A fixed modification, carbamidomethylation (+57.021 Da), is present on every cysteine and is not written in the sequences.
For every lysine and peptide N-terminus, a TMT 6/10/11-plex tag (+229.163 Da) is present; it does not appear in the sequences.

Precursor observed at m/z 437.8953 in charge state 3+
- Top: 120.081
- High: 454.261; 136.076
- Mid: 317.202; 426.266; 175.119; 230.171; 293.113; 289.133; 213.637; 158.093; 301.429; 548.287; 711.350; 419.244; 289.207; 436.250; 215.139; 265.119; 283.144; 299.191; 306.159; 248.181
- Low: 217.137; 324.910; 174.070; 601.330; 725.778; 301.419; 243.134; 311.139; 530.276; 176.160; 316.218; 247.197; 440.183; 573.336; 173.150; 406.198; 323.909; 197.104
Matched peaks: 175.119 (y1) | 306.159 (y2) | 419.244 (y3) | 548.287 (y4) | 711.350 (y5) | 317.202 (b1) | 454.261 (b2) | 601.330 (b3) | 158.093 (y1-NH3) | 289.133 (y2-NH3) | 530.276 (y4-H2O) | 436.250 (b2-H2O) | 289.207 (a1) | 426.266 (a2) | 573.336 (a3) | 215.139 (internal EI-CO) | 243.134 (internal EI) | 265.119 (internal YE-CO) | 283.144 (internal FY-CO) | 293.113 (internal YE) | 311.139 (internal FY) | 406.198 (internal YEI) | 440.183 (internal FYE) | 120.081 (Imm-F) | 136.076 (Imm-Y) | 230.171 (intact tag)
Shortlist:
1. SHFYEIMR	0.99
PTMs: only the fixed ones; Molecular formula: C57[13C]4H91N14[15N]O15S; Monoisotopic mass: 1310.6644 Da; Share of listed intensity explained: 85%; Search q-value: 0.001; Protein match: Patatin-like phospholipase domain-containing protein 6 (Pnpla6, Q3TRM4); Protein's organism: Mus musculus

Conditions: Source organism: Mus musculus. Experimental condition: run type: fraction series; material: hippocampus; time: 12 months of age; extract: RIPA-insoluble fraction (8 M urea, 2% SDS); tmt mix: wild type and N40K transgenic; fraction: 15. Enzyme: trypsin. Data were collected with HCD fragmentation on Q Exactive HF.